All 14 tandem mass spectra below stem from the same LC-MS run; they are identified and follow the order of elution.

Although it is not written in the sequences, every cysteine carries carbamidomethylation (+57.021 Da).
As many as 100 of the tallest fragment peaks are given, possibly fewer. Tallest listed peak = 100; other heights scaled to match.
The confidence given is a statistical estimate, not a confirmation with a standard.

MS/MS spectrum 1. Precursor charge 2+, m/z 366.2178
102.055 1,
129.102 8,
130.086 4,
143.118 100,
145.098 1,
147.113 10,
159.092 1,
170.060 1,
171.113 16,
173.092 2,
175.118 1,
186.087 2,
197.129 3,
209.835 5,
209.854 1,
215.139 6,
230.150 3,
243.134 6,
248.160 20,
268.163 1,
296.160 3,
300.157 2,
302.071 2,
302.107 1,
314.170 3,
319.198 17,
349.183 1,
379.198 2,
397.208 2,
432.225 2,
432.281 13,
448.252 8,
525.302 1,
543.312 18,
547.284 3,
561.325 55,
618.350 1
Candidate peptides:
#1 GIELATK (prob. 0.99)
Formula: C32H58N8O11; Cleavages seen: 5 of 6
Fragment matches: immonium E = 102.055; y_1-H2O = 129.102; y_1-NH3 = 130.086; a_2 = 143.118; int(AT-CO) = 145.098; y_1 = 147.113; b_2 = 171.113; int(AT) = 173.092; int(IE-CO) = 215.139; y_2-H2O = 230.150; int(IE) = 243.134; y_2 = 248.160; int(ELA-H2O) = 296.160; b_3 = 300.157; int(ELA) = 314.170; y_3 = 319.198; y_4 = 432.281; y_5-H2O = 543.312; y_5 = 561.325

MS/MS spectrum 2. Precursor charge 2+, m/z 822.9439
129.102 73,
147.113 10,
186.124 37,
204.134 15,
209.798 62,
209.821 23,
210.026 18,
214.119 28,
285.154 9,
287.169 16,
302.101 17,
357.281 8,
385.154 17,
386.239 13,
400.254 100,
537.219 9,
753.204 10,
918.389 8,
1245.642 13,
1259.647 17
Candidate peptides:
#1 SAKVEDTGASISVPVGK (prob. 0.90)
Formula: C70H121N19O26; Cleavages seen: 5 of 16; Protein: ATP synthase subunit beta (atpD, A0A3S6QPJ3); Residues: 68-84
Fragment matches: y_1-H2O = 129.102; y_1 = 147.113; y_2-H2O = 186.124; y_2 = 204.134; b_3 = 287.169; b_4 = 386.239; y_4 = 400.254; y_13 = 1259.647

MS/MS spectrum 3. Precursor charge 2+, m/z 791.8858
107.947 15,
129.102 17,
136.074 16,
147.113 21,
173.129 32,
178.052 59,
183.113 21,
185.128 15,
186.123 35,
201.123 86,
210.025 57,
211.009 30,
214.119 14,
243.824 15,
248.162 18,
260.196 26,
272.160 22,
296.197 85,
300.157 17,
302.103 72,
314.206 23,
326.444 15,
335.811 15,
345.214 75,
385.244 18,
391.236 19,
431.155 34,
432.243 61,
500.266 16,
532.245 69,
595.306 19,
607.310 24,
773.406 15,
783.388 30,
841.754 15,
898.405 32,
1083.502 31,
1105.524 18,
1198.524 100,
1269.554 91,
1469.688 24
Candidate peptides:
#1 ISLADGQDSTYSPTK (prob. 0.99)
Formula: C67H107N17O27; Cleavages seen: 12 of 14; Protein: Peptide-binding protein (BSQ49_05390, A0A3S6QP48); Residues: 401-415
Fragment matches: y_1-H2O = 129.102; immonium Y = 136.074; y_1 = 147.113; a_2 = 173.129; b_2-H2O = 183.113; int(LA) = 185.128; b_2 = 201.123; y_2 = 248.162; int(SLA) = 272.160; b_3-H2O = 296.197; int(LAD) = 300.157; b_3 = 314.206; y_3 = 345.214; b_4 = 385.244; y_4 = 432.243; b_5 = 500.266; y_5 = 595.306; y_7 = 783.388; y_8 = 898.405; y_10 = 1083.502; y_11 = 1198.524; y_12 = 1269.554; y_14 = 1469.688

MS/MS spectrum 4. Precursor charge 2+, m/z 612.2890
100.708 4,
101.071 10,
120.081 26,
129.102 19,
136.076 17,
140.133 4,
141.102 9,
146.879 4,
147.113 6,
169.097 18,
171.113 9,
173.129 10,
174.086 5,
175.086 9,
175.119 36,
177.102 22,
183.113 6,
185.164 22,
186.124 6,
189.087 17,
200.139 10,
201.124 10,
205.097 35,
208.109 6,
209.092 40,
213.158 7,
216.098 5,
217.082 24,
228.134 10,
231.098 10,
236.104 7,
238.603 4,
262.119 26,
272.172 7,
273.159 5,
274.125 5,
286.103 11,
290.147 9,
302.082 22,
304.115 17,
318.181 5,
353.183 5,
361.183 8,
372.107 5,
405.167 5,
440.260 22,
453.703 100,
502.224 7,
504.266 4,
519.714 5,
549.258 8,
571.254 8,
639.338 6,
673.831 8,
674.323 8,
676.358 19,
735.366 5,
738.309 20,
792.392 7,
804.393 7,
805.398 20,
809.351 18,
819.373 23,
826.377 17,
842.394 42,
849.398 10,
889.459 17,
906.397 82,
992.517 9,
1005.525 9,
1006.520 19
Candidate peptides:
#1 GFIPASM(ox)VDDR (prob. 0.99)
Formula: C52H82N14O18S; Cleavages seen: 6 of 10; Protein: 30S ribosomal protein S1 (BSQ49_06375, A0A3S6QPJ1); Residues: 138-148
Fragment matches: immonium F = 120.081; y_1 = 175.119; a_2 = 177.102; b_2 = 205.097; y_2 = 290.147; b_3 = 318.181; y_8²⁺ = 453.703; y_6 = 738.309; y_7 = 809.351; y_8 = 906.397

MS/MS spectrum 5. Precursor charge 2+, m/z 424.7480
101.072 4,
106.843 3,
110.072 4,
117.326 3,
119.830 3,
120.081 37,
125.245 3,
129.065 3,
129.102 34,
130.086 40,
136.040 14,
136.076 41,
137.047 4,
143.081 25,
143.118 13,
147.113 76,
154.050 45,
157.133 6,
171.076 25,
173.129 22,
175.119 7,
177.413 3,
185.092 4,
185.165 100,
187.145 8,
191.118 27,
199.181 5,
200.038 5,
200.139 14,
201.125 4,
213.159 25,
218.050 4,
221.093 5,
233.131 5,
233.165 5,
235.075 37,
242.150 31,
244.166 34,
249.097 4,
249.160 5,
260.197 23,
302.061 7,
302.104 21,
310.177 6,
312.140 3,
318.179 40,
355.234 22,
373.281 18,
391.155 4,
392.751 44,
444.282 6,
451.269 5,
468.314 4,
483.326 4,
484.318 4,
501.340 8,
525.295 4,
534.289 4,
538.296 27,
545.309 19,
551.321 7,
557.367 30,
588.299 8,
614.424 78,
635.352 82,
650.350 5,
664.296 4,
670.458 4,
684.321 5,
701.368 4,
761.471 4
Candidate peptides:
#1 SM(ox)LQLLK (prob. 0.99)
Formula: C37H69N9O11S; Cleavages seen: 5 of 6
Fragment matches: immonium Q = 101.072; y_1-H2O = 129.102; y_1-NH3 = 130.086; y_1 = 147.113; b_2-CH4SO = 171.076; b_2 = 235.075; y_2 = 260.197; int(LQL) = 355.234; y_3 = 373.281; precursor-CH4SO²⁺ = 392.751; y_4-H2O = 483.326; y_4-NH3 = 484.318; y_4 = 501.340; y_5 = 614.424

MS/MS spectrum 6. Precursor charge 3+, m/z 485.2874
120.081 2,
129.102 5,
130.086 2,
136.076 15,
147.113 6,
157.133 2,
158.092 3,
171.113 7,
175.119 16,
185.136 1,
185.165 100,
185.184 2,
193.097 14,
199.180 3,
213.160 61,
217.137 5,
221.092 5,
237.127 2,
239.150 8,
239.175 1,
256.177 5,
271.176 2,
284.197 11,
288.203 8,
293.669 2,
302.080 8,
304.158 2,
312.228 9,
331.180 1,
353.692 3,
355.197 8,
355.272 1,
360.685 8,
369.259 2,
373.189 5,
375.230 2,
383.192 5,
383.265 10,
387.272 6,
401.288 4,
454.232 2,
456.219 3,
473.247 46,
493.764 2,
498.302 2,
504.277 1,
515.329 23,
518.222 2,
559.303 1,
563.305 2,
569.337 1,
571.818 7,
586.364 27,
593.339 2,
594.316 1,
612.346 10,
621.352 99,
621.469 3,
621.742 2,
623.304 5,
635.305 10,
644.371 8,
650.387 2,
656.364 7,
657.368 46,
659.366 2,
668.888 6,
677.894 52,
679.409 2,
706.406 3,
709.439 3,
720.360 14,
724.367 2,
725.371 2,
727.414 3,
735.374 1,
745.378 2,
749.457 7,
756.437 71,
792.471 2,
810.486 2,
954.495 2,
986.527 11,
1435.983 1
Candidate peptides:
#1 VLVRPSGTENLLR (prob. 0.99)
Formula: C63H112N20O19; Cleavages seen: 10 of 12; Protein: Phosphoglucosamine mutase (glmM, A0A3Q8CT85); Residues: 409-421
Fragment matches: y_1-NH3 = 158.092; y_1 = 175.119; a_2 = 185.165; b_2 = 213.160; int(VR) = 256.177; y_2-NH3 = 271.176; y_2 = 288.203; b_3 = 312.228; int(LVR) = 369.259; y_3 = 401.288; y_9²⁺ = 493.764; y_4-NH3 = 498.302; y_4 = 515.329; y_10-NH3²⁺ = 563.305; y_10²⁺ = 571.818; y_11-H2O²⁺ = 612.346; y_11²⁺ = 621.352; y_5 = 644.371; y_12-H2O²⁺ = 668.888; y_12²⁺ = 677.894; b_7 = 709.439; y_6-H2O = 727.414; b_8-H2O = 792.471; b_8 = 810.486; y_9 = 986.527
Looks chimeric with: VIVALPNSR/2 at m/z 484.80, with b_4 = 383.265; y_4 = 473.247; y_6 = 657.368; y_7 = 756.437

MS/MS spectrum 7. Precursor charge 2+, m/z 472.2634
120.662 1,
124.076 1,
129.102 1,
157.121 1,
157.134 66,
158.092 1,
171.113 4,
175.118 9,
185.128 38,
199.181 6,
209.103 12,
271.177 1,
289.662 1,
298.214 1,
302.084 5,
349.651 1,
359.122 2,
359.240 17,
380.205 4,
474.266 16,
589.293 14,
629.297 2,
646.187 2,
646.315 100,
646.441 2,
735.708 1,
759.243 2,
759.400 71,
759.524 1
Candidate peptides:
#1 ALIGDDALR (prob. 0.99)
Formula: C40H70N12O14; Cleavages seen: 6 of 8; Protein: Aminopeptidase (BSQ49_00620, A0A3S6QR89); Residues: 388-396
Fragment matches: a_2 = 157.134; y_1-NH3 = 158.092; int(IG) = 171.113; y_1 = 175.118; b_2 = 185.128; y_2-NH3 = 271.177; b_3 = 298.214; int(GDDA) = 359.122; y_3 = 359.240; y_7²⁺ = 380.205; y_4 = 474.266; y_5 = 589.293; y_6 = 646.315; y_7 = 759.400

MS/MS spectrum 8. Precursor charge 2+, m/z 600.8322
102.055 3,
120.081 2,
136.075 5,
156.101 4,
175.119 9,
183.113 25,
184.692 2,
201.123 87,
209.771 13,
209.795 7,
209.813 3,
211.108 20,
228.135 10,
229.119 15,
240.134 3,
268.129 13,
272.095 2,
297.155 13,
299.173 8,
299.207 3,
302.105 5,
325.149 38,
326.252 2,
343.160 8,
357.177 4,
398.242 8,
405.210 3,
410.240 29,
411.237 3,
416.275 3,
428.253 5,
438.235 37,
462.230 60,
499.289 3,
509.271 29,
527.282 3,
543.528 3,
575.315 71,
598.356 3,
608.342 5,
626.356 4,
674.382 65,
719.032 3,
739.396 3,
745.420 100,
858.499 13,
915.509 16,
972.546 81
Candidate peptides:
#1 EVGGLAVIGTER (prob. 0.99)
Formula: C51H89N15O18; Cleavages seen: 8 of 11
Fragment matches: a_1 = 102.055; y_1 = 175.119; a_2 = 201.123; b_2-H2O = 211.108; int(GGL) = 228.135; b_2 = 229.119; b_3-H2O = 268.129; int(GGLA) = 299.173; b_4-H2O = 325.149; b_4 = 343.160; y_3 = 405.210; b_5-H2O = 438.235; y_4 = 462.230; a_6 = 499.289; b_6-H2O = 509.271; b_6 = 527.282; y_5 = 575.315; a_7 = 598.356; b_7-H2O = 608.342; b_7 = 626.356; y_6 = 674.382; y_7 = 745.420; y_8 = 858.499; y_10 = 972.546

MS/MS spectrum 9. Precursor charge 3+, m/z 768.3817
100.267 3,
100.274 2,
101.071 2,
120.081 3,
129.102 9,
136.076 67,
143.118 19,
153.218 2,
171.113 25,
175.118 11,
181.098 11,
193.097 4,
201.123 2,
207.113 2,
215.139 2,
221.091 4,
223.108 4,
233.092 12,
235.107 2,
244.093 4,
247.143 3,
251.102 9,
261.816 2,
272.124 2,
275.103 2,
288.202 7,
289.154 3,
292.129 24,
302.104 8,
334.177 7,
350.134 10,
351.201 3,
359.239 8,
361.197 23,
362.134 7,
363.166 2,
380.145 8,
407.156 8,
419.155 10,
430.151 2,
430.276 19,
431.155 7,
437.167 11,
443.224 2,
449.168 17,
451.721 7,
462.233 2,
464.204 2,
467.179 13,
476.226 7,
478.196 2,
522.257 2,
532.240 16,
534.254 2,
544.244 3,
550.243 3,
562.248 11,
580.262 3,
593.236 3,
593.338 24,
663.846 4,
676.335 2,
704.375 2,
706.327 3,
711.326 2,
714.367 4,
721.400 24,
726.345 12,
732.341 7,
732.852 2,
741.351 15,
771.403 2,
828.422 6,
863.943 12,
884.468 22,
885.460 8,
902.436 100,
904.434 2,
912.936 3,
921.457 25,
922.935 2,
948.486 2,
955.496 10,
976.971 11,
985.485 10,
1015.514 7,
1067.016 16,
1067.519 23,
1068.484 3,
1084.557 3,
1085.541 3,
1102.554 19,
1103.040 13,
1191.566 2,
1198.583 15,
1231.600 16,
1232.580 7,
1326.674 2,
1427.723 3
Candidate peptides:
#1 VAYQDADLTKNEAYQYAALR (prob. 0.99)
Formula: C102H155N27O34; Cleavages seen: 17 of 19; Protein: Glucose-6-phosphate isomerase (pgi, A0A3S6QQ96); Residues: 238-257
Fragment matches: immonium Q = 101.071; immonium Y = 136.076; a_2 = 143.118; b_2 = 171.113; y_1 = 175.118; int(AY-CO) = 207.113; int(LT) = 215.139; int(AY) = 235.107; int(QD) = 244.093; y_2 = 288.202; int(YQ) = 292.129; b_3 = 334.177; y_3 = 359.239; y_6²⁺ = 361.197; int(AYQ) = 363.166; int(YQD) = 407.156; y_4 = 430.276; int(KNEA) = 443.224; b_4 = 462.233; int(AYQD) = 478.196; y_9-NH3²⁺ = 534.254; y_5 = 593.338; y_11²⁺ = 663.846; y_6-NH3 = 704.375; y_12²⁺ = 714.367; y_6 = 721.400; y_14²⁺ = 828.422; y_15²⁺ = 863.943; y_7 = 884.468; y_16-NH3²⁺ = 912.936; y_16²⁺ = 921.457; y_8 = 955.496; y_17-NH3²⁺ = 976.971; y_17²⁺ = 985.485; y_18²⁺ = 1067.016; y_9-NH3 = 1067.519; y_9 = 1084.557; y_10 = 1198.583; y_11 = 1326.674; y_12 = 1427.723

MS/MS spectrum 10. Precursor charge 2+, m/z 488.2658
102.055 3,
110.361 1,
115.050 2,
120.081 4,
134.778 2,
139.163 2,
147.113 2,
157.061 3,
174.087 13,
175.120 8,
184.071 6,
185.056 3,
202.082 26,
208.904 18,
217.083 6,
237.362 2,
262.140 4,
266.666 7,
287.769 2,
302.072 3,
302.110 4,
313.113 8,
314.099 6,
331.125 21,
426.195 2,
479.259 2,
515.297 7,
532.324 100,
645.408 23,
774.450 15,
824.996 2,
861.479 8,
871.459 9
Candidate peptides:
#1 NSEIPFLR (prob. 0.99)
Formula: C44H70N12O13; Cleavages seen: 5 of 7; Protein: Cell division ATP-binding protein FtsE (ftsE, A0A3S6QMU9); Residues: 71-78
Fragment matches: immonium E = 102.055; immonium F = 120.081; a_2 = 174.087; y_1 = 175.120; b_2-H2O = 184.071; b_2-NH3 = 185.056; b_2 = 202.082; int(SE) = 217.083; y_4²⁺ = 266.666; b_3-H2O = 313.113; b_3-NH3 = 314.099; b_3 = 331.125; b_4-H2O = 426.195; precursor-H2O²⁺ = 479.259; y_4-NH3 = 515.297; y_4 = 532.324; y_5 = 645.408; y_6 = 774.450; y_7 = 861.479

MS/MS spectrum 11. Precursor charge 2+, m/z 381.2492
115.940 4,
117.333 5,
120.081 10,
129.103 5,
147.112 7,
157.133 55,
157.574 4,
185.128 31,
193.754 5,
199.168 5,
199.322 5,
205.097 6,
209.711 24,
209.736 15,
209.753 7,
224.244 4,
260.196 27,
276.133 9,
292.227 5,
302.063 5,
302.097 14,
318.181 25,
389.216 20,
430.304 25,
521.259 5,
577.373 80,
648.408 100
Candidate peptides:
#1 IAFGLIK (prob. 0.98)
Formula: C38H64N8O8; Cleavages seen: 6 of 6; Protein: Thymidylate synthase (thyA, A0A3Q8C9I6); Residues: 54-60
Fragment matches: immonium F = 120.081; y_1-H2O = 129.103; y_1 = 147.112; a_2 = 157.133; b_2 = 185.128; int(FG) = 205.097; y_2 = 260.196; int(AFG) = 276.133; int(FGL) = 318.181; b_4 = 389.216; y_4 = 430.304; y_5 = 577.373; y_6 = 648.408

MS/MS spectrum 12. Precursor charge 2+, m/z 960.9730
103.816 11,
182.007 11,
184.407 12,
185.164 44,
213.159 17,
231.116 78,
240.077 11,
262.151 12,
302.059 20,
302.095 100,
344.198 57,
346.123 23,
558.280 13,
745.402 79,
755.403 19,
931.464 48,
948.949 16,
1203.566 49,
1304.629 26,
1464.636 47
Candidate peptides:
#1 VMILCTGSQGEPMAALSR (prob. 0.90)
Formula: C79H137N23O26S3; Cleavages seen: 8 of 17
Fragment matches: b_2 = 231.116; y_2 = 262.151; b_3 = 344.198; y_7 = 745.402; y_9 = 931.464; y_12 = 1203.566; y_13 = 1304.629; y_14 = 1464.636

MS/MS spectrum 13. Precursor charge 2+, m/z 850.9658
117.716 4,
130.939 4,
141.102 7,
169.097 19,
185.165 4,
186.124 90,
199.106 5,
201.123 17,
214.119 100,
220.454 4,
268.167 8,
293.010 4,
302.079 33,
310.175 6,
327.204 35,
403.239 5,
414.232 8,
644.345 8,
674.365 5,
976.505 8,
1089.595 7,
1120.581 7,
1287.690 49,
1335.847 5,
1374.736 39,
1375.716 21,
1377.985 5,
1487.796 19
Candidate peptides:
#1 NVISPTIDNWLLSTK (prob. 0.90)
Formula: C77H125N19O24; Cleavages seen: 5 of 14; Protein: DEAD-box ATP-dependent RNA helicase CshB (cshB, A0A3S6QNE5); Residues: 214-228
Fragment matches: a_2 = 186.124; int(PT) = 199.106; int(IS) = 201.123; b_2 = 214.119; b_3-NH3 = 310.175; b_3 = 327.204; b_4 = 414.232; y_11²⁺ = 644.345; y_8 = 976.505; y_9 = 1089.595; y_11 = 1287.690; y_12 = 1374.736; y_13 = 1487.796

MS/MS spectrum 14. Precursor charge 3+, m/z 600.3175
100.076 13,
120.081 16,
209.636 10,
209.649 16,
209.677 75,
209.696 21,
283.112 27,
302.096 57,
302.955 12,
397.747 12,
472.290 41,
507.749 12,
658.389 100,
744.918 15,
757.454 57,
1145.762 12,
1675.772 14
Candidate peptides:
#1 M(ox)YDFLDKLVSVSLPR (prob. 0.90)
Formula: C82H131N19O24S; Cleavages seen: 4 of 14
Fragment matches: immonium F = 120.081; a_2 = 283.112; y_4 = 472.290; y_6 = 658.389; y_13²⁺ = 744.918; y_7 = 757.454

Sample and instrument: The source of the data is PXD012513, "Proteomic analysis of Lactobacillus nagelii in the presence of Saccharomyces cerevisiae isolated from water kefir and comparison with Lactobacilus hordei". Recorded for this sample: organism: Liquorilactobacillus hordei; strain: TMW 1.1822; material: whole culture cells; treatment: none (single culture); time: 10 hour; medium: water kefir medium. The digesting enzyme was trypsin. The instrument was Q Exactive HF, and the fragmentation method was HCD.